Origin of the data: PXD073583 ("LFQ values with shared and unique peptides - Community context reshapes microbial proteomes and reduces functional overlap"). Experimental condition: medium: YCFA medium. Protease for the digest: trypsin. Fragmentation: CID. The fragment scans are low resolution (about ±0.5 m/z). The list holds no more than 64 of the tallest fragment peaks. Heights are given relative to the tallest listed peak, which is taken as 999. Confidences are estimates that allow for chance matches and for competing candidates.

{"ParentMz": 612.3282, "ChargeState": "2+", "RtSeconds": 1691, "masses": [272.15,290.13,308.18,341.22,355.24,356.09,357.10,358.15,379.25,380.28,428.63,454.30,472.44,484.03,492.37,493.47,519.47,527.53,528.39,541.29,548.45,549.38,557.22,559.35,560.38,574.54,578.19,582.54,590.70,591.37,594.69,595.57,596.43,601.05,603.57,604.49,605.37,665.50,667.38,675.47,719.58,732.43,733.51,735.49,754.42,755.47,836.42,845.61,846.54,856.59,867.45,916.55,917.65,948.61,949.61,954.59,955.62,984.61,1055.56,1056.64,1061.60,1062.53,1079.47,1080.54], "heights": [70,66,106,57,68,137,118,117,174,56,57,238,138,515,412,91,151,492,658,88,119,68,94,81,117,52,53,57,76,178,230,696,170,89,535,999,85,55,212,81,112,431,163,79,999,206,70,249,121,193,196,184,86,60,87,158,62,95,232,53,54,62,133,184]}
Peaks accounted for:
b3-H2O 290.13
b3 308.18
b4 379.25
b4 M+1 380.28
b5 492.37
b5 M+1 493.47
y11 2+ 527.53
b6 549.38
y6 560.38
prec-H2O 2+ 603.57
y7 675.47
y8 732.43
y8 M+1 733.51
y9 845.61
y9 M+1 846.54
y10 916.55
y10 M+1 917.65
b11 948.61
Sequences that fit: {"GLHAIGDGAGVTR": "confident"}
Modified residues: none | Source protein: FAD-dependent protein C-terminal domain-containing protein (SAMN02745229_01472, A0A1M5YGT6) | Species: Butyrivibrio fibrisolvens | Measured neutral mass: 1222.642 Da